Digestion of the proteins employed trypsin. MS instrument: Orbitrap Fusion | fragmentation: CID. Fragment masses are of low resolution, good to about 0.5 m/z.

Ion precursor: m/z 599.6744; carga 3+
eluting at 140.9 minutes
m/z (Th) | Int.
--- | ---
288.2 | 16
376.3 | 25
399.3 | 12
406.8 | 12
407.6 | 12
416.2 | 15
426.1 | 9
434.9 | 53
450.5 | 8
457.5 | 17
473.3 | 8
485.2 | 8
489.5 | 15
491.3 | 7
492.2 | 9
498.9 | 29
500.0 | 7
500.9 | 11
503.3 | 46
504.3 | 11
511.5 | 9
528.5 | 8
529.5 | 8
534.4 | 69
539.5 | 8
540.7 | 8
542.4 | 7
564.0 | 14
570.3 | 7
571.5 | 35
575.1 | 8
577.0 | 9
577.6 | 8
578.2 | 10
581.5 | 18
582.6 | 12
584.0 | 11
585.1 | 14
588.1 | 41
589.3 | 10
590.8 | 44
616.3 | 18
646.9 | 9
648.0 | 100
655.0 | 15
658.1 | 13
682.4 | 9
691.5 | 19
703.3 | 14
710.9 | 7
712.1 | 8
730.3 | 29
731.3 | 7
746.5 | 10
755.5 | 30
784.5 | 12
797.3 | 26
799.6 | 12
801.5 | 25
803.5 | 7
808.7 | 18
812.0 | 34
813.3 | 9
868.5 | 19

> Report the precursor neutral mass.
1796.001 Da, found by subtracting 1.00728 from the m/z and multiplying the difference by 3.

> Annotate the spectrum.
y2 +LR at 288.2 | y3 +Q at 416.2 | y4 +S at 503.3 | y5 +L at 616.3 | y6 +N at 730.3 | y7 +A at 801.5 | y9 2+ +AQ at 500.9 | b3 +[+229.1629]-IDL at 571.5 | b6 +PEA at 868.5 | b6 2+ at 434.9 | b7 2+ +Q at 498.9 | b8 2+ +A at 534.4 | b10 2+ +NL at 648.0 | b11 2+ +S at 691.5 | b12 2+ +Q at 755.5 | b13 2+ +L at 812.0 | y3-NH3 or b5 2+ at 399.3 | y4 iso1 at 504.3 | y6 iso1 at 731.3

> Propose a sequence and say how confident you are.
#1 [+229.1629]-IDLPEAQANLSQLR (0.99)

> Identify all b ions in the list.
b3, b6, b7, b8, b10, b11, b12 and b13.

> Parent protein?
Mitochondrial ribosome-associated GTPase 2 (MTG2, Q9H4K7), residues 347 to 360.

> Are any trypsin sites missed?
It has none.

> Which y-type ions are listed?
y2, y3, y4, y5, y6, y7 and y9.